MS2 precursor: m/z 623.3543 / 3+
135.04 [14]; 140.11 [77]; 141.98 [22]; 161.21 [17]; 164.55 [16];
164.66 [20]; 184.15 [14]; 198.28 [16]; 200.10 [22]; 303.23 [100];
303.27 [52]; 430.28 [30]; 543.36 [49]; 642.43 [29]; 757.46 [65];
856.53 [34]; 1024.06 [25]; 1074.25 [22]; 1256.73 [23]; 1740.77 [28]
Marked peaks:
m/z 757.46: y6
m/z 543.36: y4
m/z 856.53: y7
m/z 430.28: y3
m/z 642.43: y5
m/z 1256.73: y10
m/z 200.10: b2
Best candidate: AQLDAISEK[+56.0262]VDVIAK[+56.0262]R, probability 40% or other, probability 60%

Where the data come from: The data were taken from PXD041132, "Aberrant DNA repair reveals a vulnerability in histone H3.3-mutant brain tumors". Organism(s): Homo sapiens. The sample: run type: blank. The proteins underwent trypsin digestion. For these measurements the instrument was Q Exactive HF and fragmentation was done by HCD.